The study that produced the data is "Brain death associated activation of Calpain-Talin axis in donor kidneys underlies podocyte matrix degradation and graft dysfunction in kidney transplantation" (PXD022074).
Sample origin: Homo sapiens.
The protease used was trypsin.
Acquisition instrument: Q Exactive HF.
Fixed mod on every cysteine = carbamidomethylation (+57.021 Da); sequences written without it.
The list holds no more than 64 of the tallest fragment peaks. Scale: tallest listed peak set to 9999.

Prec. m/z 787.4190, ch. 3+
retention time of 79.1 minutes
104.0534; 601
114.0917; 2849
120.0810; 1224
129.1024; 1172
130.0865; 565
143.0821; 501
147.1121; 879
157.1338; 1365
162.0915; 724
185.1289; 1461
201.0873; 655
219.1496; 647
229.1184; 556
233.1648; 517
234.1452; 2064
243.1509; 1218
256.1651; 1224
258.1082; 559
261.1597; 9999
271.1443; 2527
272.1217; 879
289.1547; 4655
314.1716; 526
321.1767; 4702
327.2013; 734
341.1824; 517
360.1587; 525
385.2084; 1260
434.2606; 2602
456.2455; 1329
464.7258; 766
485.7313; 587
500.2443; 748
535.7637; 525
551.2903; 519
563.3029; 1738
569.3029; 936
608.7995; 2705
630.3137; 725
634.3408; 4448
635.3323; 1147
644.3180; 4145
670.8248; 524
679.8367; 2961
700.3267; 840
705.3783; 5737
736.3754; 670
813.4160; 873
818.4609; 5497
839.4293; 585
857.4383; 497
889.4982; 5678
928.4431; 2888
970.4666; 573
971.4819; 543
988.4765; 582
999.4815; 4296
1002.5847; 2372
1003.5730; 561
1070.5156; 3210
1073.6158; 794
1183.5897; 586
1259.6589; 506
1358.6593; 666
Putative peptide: [+42.0106]-VFPDKEVMLDAALALAAEISSK, probability 70%
Neutral mass: 2359.235 Da
Assignments: 147.1121: y1; 234.1452: y2; 321.1767: y3; 434.2606: y4; 563.3029: y5; 634.3408: y6; 705.3783: y7; 818.4609: y8; 889.4982: y9; 1002.5847: y10; 1073.6158: y11; 289.1547: b2; 857.4383: b7; 988.4765: b8; 551.2903: b9(2+); 608.7995: b10(2+); 644.3180: b11(2+); 1358.6593: b12; 679.8367: b12(2+); 736.3754: b13(2+); 129.1024: y1-H2O; 130.0865: y1-NH3; 271.1443: b2-H2O; 839.4293: b7-H2O; 970.4666: b8-H2O; 670.8248: b12-H2O(2+); 114.0917: a1; 261.1597: a2; 143.0821: int. AA; 157.1338: int. AL-CO; 185.1289: int. AL; 201.0873: int. AE; 229.1184: int. EV; 256.1651: int. AAL; 258.1082: int. DAA; 272.1217: int. AAE; 314.1716: int. AEI; 327.2013: int. AALA; 341.1824: int. PDK; 360.1587: int. EVM; 385.2084: int. LAAE; 104.0534: imm. M; 120.0810: imm. F